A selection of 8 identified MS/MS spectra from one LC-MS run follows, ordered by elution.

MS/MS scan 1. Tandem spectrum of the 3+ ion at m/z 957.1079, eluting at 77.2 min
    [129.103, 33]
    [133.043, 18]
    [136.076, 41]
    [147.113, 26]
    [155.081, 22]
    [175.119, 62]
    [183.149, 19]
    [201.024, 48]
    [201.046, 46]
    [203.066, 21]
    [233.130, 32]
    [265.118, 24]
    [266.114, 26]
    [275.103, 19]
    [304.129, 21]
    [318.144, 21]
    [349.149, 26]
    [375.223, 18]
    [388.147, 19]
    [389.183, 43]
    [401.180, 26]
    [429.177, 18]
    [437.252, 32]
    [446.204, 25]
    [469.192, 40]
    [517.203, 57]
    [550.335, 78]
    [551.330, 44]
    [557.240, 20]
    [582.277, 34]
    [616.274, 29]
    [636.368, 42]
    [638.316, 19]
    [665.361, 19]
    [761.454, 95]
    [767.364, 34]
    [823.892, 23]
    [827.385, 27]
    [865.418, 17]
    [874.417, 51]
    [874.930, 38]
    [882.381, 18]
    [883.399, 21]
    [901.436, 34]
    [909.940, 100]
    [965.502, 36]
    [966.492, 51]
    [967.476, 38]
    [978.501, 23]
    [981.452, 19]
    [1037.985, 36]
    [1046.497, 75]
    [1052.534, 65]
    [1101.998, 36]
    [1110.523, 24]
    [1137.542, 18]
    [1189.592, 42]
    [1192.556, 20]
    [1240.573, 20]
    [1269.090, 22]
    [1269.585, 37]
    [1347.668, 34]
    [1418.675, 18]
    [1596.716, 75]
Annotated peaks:
175.119 → y1 +R
437.252 → y3 +YV
550.335 → y4 +I
665.361 → y5 +D
965.502 → y8 +SNV
1052.534 → y9 +S
1189.592 → y10 +H
1347.668 → y12 +GT
823.892 → y15++ +NNA
874.417 → y16++ +T
909.940 → y17++ +A
966.492 → y18++ +I
1046.497 → y19++ +C[Carbamidomethyl]
1110.523 → y20++ +Q
1240.573 → y22++ +PY
1269.090 → y23++ +G
203.066 → b2 +SD
388.147 → b4 +QG
865.418 → y16-H2O++
901.436 → y17-NH3++
1037.985 → y19-NH3++
155.081 → internal GP
318.144 → internal GPY
389.183 → internal PYQ
401.180 → internal ATNN
446.204 → internal QGPY
133.043 → imm. C(cam)
136.076 → imm. Y
1269.585 → y23++ iso1
Hits:
#1 SDQGPYQC[Carbamidomethyl]IATNNAGTHSSNVDIYVR isolated at M+2 [almost certain]

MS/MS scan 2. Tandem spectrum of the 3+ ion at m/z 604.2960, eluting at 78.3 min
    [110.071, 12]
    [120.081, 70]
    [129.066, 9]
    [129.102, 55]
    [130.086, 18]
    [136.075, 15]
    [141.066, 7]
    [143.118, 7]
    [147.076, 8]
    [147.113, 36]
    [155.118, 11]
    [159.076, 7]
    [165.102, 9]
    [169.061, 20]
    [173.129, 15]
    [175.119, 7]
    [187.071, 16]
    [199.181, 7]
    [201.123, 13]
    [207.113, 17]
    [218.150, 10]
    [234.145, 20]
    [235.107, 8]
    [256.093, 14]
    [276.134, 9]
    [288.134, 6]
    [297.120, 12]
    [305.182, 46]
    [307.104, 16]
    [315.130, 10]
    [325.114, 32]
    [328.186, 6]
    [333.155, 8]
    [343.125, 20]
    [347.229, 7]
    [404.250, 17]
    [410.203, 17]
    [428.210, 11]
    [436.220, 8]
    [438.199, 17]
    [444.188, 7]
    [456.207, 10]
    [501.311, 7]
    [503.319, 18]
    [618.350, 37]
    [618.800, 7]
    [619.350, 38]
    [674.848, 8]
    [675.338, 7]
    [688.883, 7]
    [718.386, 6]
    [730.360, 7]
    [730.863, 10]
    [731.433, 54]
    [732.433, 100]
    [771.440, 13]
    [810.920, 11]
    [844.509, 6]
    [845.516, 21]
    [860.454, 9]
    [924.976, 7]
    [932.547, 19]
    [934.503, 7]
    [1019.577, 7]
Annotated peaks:
147.113 → y1 +K
234.145 → y2 +S
347.229 → y3 +I
674.848 → y12++
187.071 → b2 +EG
129.102 → y1-H2O
130.086 → y1-NH3
730.360 → y13-NH3++
169.061 → b2-H2O
444.188 → b4-H2O
159.076 → a2
120.081 → imm. F
730.863 → y13-NH3++ iso1
Hits:
#1 EGFQLMDNDKDGIISK isolated at M+1 [highly likely]

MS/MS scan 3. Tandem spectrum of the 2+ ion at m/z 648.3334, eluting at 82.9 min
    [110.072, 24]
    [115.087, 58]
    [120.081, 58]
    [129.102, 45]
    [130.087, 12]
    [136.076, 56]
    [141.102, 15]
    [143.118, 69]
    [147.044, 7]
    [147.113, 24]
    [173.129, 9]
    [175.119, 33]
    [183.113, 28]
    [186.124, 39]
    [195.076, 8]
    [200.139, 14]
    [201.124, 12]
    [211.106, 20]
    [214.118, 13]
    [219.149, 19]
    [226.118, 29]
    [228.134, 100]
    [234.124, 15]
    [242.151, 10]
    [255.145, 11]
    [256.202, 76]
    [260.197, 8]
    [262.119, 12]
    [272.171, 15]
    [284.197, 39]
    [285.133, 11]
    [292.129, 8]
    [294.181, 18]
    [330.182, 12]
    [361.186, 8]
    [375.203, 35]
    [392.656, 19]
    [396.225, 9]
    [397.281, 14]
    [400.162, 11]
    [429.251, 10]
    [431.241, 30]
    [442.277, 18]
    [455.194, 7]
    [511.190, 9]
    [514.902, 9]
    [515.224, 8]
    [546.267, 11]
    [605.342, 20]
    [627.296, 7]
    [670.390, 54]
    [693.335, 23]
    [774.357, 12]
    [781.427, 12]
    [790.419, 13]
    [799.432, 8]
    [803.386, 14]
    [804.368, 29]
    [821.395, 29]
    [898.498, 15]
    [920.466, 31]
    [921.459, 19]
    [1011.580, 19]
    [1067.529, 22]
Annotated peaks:
147.113 → y1 +K
294.181 → y2 +F
431.241 → y3 +H
546.267 → y4 +D
693.335 → y5 +F
821.395 → y6 +Q
920.466 → y7 +V
1067.529 → y8 +F
228.134 → b2 +LN
375.203 → b3 +F
129.102 → y1-H2O
130.087 → y1-NH3
803.386 → y6-H2O
804.368 → y6-NH3
211.106 → b2-NH3
200.139 → a2
361.186 → internal NFV
400.162 → internal FDH
110.072 → imm. H
120.081 → imm. F
Hits:
#1 LNFVQFDHFK isolated at M+1 [almost certain]

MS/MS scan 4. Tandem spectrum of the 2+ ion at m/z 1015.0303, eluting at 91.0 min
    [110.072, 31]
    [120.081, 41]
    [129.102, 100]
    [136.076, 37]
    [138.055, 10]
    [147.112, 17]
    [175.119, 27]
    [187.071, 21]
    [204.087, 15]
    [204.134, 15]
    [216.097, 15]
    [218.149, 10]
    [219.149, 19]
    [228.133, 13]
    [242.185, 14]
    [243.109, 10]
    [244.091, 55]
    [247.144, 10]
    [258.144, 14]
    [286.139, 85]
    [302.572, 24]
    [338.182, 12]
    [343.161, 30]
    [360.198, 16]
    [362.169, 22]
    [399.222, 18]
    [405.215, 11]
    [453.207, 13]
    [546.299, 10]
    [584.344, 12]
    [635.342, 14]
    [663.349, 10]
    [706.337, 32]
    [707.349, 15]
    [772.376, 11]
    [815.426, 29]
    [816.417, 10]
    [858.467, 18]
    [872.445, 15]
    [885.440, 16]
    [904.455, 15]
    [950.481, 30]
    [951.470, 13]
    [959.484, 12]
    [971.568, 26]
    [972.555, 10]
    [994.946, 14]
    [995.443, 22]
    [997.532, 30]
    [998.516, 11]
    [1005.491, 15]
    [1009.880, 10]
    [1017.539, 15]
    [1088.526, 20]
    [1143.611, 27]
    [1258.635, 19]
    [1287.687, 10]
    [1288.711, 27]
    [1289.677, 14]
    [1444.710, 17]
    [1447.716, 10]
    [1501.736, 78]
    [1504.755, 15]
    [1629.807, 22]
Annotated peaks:
175.119 → y1 +R
360.198 → y3 +GQ
546.299 → y5 +SV
858.467 → y8 +AQL
1143.611 → y11 +EGV
1258.635 → y12 +D
1444.710 → y13 +W
1501.736 → y14 +G
1629.807 → y15 +K
815.426 → y15++
187.071 → b2 +GE
286.139 → b3 +V
399.222 → b4 +I
584.344 → b6 +KG
885.440 → b8 +WD
997.532 → y10-NH3
258.144 → a3
228.133 → internal GVA
Hits:
#1 GEVIKGWDEGVAQLSVGQR isolated at M+1 [almost certain]

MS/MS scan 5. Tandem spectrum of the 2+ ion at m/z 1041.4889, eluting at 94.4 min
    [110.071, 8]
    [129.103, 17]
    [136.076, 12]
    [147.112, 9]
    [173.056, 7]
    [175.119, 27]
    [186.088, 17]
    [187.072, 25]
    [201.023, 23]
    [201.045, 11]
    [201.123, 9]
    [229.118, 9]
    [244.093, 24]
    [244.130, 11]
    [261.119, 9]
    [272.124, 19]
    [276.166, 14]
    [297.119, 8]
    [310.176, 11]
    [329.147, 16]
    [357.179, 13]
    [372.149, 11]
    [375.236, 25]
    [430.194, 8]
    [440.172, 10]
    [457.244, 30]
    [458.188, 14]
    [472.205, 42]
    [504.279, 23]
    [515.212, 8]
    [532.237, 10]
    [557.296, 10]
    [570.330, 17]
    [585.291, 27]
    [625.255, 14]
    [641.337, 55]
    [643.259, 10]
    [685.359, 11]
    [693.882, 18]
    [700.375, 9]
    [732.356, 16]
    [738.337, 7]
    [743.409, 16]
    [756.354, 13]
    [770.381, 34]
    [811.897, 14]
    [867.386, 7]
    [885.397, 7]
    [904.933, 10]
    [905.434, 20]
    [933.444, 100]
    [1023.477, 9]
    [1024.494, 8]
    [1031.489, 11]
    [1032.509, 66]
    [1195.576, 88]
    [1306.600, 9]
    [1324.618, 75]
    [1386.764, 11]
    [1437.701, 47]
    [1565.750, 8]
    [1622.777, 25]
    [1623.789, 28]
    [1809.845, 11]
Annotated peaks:
175.119 → y1 +R
276.166 → y2 +T
375.236 → y3 +V
504.279 → y4 +E
641.337 → y5 +H
770.381 → y6 +E
933.444 → y7 +Y
1032.509 → y8 +V
1195.576 → y9 +Y
1324.618 → y10 +E
1437.701 → y11 +L
1565.750 → y12 +Q
1622.777 → y13 +G
811.897 → y13++
904.933 → y15++ +GE
173.056 → b2 +DG
272.124 → b3 +V
329.147 → b4 +G
458.188 → b5 +E
515.212 → b6 +G
756.354 → b8 +QL
885.397 → b9 +E
1306.600 → y10-H2O
625.255 → b7-H2O
738.337 → b8-H2O
867.386 → b9-H2O
244.130 → a3
430.194 → a5
1031.489 → precursor-H2O++
186.088 → internal GQ
187.072 → internal GE
201.123 → internal VT
229.118 → internal EV
244.093 → internal GEG
372.149 → internal GEGQ
110.071 → imm. H
136.076 → imm. Y
905.434 → y15++ iso1
1623.789 → y13 iso1
Hits:
#1 DGVGEGQLEYVYEHEVTR isolated at M+2 [almost certain]

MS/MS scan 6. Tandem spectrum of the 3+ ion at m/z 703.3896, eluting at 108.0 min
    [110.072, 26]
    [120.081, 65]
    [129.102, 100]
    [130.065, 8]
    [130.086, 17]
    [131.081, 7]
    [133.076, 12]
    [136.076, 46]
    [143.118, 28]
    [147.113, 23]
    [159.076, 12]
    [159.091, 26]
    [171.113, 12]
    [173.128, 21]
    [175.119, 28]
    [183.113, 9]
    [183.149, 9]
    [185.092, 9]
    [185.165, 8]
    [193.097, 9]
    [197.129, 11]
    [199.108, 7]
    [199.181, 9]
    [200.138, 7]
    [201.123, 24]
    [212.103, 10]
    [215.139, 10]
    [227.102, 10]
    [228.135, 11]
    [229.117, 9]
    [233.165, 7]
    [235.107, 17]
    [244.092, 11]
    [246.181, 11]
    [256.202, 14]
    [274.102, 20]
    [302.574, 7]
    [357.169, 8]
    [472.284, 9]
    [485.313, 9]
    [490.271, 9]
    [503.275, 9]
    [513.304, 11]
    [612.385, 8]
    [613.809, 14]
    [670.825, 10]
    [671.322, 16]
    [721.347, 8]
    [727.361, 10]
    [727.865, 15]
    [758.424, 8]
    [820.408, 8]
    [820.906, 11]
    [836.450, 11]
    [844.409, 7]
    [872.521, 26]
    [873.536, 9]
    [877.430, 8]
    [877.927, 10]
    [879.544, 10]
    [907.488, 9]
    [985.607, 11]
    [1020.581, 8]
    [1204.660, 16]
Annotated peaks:
147.113 → y1 +K
246.181 → y2 +V
836.450 → y7
907.488 → y8 +A
1020.581 → y9 +L
1204.660 → y11 +PS
490.271 → b4
129.102 → y1-H2O
130.086 → y1-NH3
235.107 → a2
120.081 → imm. F
Hits:
#1 DFKVEGVKPSLASFLQDVK isolated at M+1 [highly likely]

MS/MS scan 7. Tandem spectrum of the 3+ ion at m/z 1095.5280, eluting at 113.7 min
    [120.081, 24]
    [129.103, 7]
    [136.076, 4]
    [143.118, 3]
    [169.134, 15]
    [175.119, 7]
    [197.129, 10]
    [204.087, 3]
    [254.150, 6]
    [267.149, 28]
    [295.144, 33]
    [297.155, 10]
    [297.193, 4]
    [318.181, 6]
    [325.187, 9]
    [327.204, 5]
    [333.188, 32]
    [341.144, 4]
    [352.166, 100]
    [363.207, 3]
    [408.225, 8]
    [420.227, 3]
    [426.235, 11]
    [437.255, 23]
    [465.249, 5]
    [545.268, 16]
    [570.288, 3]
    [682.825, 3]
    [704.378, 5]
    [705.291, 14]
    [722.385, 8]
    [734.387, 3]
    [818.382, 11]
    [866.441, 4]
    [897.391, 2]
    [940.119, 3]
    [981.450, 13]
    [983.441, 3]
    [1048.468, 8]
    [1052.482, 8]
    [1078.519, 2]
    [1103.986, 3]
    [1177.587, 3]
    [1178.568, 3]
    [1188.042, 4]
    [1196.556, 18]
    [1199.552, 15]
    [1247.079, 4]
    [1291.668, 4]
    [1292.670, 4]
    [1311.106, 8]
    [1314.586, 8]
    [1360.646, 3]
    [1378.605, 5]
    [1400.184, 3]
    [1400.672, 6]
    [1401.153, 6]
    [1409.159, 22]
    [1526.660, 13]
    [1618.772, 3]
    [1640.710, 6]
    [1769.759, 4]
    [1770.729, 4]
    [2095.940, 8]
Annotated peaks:
175.119 → y1 +R
333.188 → y3 +GT
545.268 → y5 +PD
818.382 → y7 +LC[Carbamidomethyl]
981.450 → y8 +Y
1052.482 → y9 +A
1199.552 → y10 +F
1314.586 → y11 +D
1526.660 → y13 +PD
1640.710 → y14 +N
1769.759 → y15 +E
2095.940 → y18 +PTK
1048.468 → y18++
1196.556 → y21++ +PAQ
1247.079 → y22++ +T
1311.106 → y24++ +GA
1360.646 → y25++ +V
1409.159 → y26++ +P
295.144 → b2 +FF
352.166 → b3 +G
465.249 → b4 +L
1103.986 → y19-NH3++
1188.042 → y21-NH3++
267.149 → a2
437.255 → a4
169.134 → internal PV-CO
197.129 → internal PV
254.150 → internal PVG
297.155 → internal PAQ
318.181 → internal FGL
325.187 → internal PVGA
327.204 → internal PTK
341.144 → internal ENP
426.235 → internal PVGAT
570.288 → internal PTKEN
120.081 → imm. F
136.076 → imm. Y
Hits:
#1 FFGLPVGATPAQPTKENPDDFAYLC[Carbamidomethyl]PDGTR isolated at M+3 [almost certain]

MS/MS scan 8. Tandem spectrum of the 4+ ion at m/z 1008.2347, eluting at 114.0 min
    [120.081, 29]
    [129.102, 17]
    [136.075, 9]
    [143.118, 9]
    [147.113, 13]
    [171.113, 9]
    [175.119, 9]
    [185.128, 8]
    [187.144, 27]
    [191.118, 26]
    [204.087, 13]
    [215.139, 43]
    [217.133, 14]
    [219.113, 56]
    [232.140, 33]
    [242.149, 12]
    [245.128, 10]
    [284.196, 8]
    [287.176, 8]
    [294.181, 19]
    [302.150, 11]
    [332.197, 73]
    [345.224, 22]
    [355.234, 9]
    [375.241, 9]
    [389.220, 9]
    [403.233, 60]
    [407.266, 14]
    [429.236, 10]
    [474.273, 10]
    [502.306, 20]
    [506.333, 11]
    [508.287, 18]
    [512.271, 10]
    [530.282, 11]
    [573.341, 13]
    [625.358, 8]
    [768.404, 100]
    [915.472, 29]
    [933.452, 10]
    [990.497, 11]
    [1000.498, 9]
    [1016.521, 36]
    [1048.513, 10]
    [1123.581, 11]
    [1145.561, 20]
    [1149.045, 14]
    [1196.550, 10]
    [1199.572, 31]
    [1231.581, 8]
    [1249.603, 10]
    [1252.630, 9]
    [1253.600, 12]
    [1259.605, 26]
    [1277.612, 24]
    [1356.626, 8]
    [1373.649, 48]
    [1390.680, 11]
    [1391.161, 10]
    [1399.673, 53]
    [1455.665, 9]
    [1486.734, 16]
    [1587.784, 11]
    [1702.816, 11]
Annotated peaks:
147.113 → y1 +K
294.181 → y2 +F
407.266 → y3 +L
506.333 → y4 +V
1123.581 → y10
1252.630 → y11 +E
990.497 → y17++
1149.045 → y20++ +SDD
1199.572 → y21++ +T
1277.612 → y23++ +GV
1399.673 → y25++ +PF
933.452 → y25+++
219.113 → b2 +AF
332.197 → b3 +L
403.233 → b4 +A
502.306 → b5 +V
573.341 → b6 +A
129.102 → y1-H2O
1390.680 → y25-H2O++
1391.161 → y25-NH3++
191.118 → a2
375.241 → a4
143.118 → internal AV-CO
171.113 → internal AV
185.128 → internal LA
217.133 → internal PF-CO
242.149 → internal AVA
245.128 → internal PF
284.196 → internal LAV
302.150 → internal PFG
355.234 → internal LAVA
120.081 → imm. F
Hits:
#1 AFLAVAANNDDQPFGVTSDDSVFKEHEAEC[Carbamidomethyl]GSIVLFK isolated at M+2 [highly likely]

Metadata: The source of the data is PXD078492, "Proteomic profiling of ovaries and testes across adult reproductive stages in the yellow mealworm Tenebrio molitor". The sample was obtained from Tenebrio molitor. The study profiles the proteomes of adult yellow mealworm gonads to follow reproductive ageing. Ovaries and testes were taken from one eclosion cohort at 1, 20 and 50 days after eclosion: newly emerged adults, peak oviposition and post-peak. Conditions of this sample: material: ovary; time: 1 days post-eclosion. Enzyme: trypsin. Tandem mass spectra were obtained on Q Exactive HF by means of HCD fragmentation.